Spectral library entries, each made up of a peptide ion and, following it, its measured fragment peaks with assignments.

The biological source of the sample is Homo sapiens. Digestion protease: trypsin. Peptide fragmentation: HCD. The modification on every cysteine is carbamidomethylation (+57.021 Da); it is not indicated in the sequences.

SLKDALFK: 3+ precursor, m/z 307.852
* 120.08	39.2 imm F
* 128.11	4.0
* 129.10	100.0 y1-H2O+
* 130.09	38.5 y1-NH3+
* 147.11	56.1 y1+
* 155.12	4.7
* 173.13	70.1 a2+
* 187.07	6.3 internal-DA
* 199.11	2.8
* 199.14	3.1
* 201.12	8.6 b2+
* 204.14	2.8 y3++
* 213.99	3.5
* 222.63	3.2 b4++
* 226.12	7.8
* 231.15	4.6
* 233.17	7.8 internal-LF-CO
* 235.14	3.5
* 242.19	5.1 internal-LK
* 244.13	7.2 internal-KD
* 244.15	11.1
* 255.99	4.5
* 259.15	4.2
* 261.16	2.9 internal-LF
* 264.98	5.7
* 270.15	3.6
* 272.12	3.2
* 276.17	12.0 y2-H2O+
* 277.15	4.1 y2-NH3+
* 278.18	7.9
* 284.01	3.0
* 287.17	14.3
* 291.69	6.0
* 292.18	3.9
* 294.18	88.5 y2+
* 297.16	3.3
* 298.14	3.8
* 300.16	12.6 internal-DAL
* 300.69	7.9
* 311.21	3.5 b3-H2O+
* 315.17	17.7 internal-KDA
* 329.22	3.2 b3+
* 343.16	5.3
* 352.70	17.6 y6-NH3++
* 357.21	5.3 internal-LKD
* 361.22	15.1 y6++
* 382.25	5.0
* 383.23	3.2
* 400.26	15.0
* 407.27	14.2 y3+
* 411.23	3.6
* 417.76	5.3 y7++
* 426.24	14.1 b4-H2O+
* 428.25	6.1 internal-LKDA
* 444.25	23.7 b4+
* 456.25	7.5
* 478.30	11.3 y4+
* 487.29	4.7 a5+
* 497.27	8.3 b5-H2O+
* 512.31	3.0
* 515.28	48.2 b5+
* 575.32	4.3 y5-H2O+
* 593.33	39.1 y5+
* 721.43	13.3 y6+
Reliability: very strong

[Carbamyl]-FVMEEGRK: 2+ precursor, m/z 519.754
* 72.08	27.0 imm V
* 74.06	4.6
* 84.04	3.1 imm E-H2O
* 84.08	13.6 imm K-NH3
* 86.10	42.3
* 91.06	2.8
* 101.07	2.7
* 102.06	2.8 imm E
* 104.05	18.2 imm M
* 110.07	2.8
* 120.08	91.3 imm F
* 129.10	15.9 y1-H2O+
* 130.09	5.7 y1-NH3+
* 136.08	7.1
* 142.12	5.9
* 147.11	7.5 y1+
* 152.11	3.7
* 155.12	4.3
* 163.09	80.0 a1+
* 167.06	8.8
* 175.12	5.4
* 185.09	3.2
* 187.14	9.7
* 191.08	100.0 b1+
* 203.12	8.3 internal-VM-CO
* 215.14	6.4
* 219.15	36.4
* 221.13	9.7
* 231.11	3.5 internal-VM
* 232.14	7.0
* 233.10	3.8 internal-ME-CO
* 235.11	2.7
* 245.13	9.9
* 247.14	12.1
* 249.12	3.2
* 261.09	6.2 internal-ME
* 262.15	3.0 a2+
* 263.10	4.4
* 290.15	22.6 b2+
* 299.06	13.6
* 301.06	3.9
* 344.98	2.9
* 360.23	16.1 y3+
* 361.18	6.6
* 375.18	13.6 y6++
* 424.72	4.4 y7++
* 433.28	3.5
* 472.21	2.7 internal-EEGR
* 478.28	2.9
* 489.28	23.5 y4+
* 490.22	9.2
* 490.29	3.5
* 498.26	3.7
* 600.31	4.5 y5-H2O+
* 603.25	3.3
* 618.32	35.2 y5+
* 621.26	21.8
* 644.37	8.5
* 720.33	5.6
* 731.39	5.3
* 732.32	4.6
* 749.36	61.5 y6+
* 848.43	16.8 y7+
* 878.47	3.0
Reliability: very strong